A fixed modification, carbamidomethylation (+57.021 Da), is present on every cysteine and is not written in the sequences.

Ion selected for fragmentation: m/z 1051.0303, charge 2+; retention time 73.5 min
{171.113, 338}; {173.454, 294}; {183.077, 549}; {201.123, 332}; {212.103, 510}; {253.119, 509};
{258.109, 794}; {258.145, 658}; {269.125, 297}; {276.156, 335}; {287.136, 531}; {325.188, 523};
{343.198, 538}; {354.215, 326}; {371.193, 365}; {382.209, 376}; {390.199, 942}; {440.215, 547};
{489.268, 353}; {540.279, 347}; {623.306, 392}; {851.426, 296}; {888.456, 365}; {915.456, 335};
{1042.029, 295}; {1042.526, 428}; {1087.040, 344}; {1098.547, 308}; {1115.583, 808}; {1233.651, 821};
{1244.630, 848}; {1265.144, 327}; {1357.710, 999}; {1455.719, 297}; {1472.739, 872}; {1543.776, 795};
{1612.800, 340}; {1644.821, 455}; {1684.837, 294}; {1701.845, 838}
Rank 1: LGTGAGTADIENLRNEVNEK
Probability: 99%
PTMs: none; Molecular formula: C86H145N27O34; Explained intensity: 61%; Bonds covered: 13 of 19; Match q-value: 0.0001; Source protein: Hep/Hag repeat protein (HMPREF0397_0351, D5RAW6); Residues: 340-359; Order not shown by the fragments: L1-G2, G4-A5, N12-L13, R14-E16, E19-K20
Labelled peaks:
1357.710: y11
390.199: y3
1472.739: y12
1244.630: y10
1701.845: y15
1115.583: y9
1543.776: y13
258.145: y2-18
287.136: GTGA internal
1644.821: y14
1042.526: parent-17^2
382.209: b5-18
888.456: y7
489.268: y4
540.279: b7-18
1612.800: b16
171.113: b2
276.156: y2
915.456: y17^2
1098.547: y9-17
1455.719: y12-17
851.426: y15^2
1042.029: parent-18^2

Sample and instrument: Sample source (organism): Fusobacterium nucleatum subsp. nucleatum ATCC 23726. Conditions of this sample: strain: ATCC 23726; material: cells; genome: NZ_CP028109.1. Digestion enzyme: trypsin. Precursors were fragmented using HCD; instrument: Orbitrap Fusion.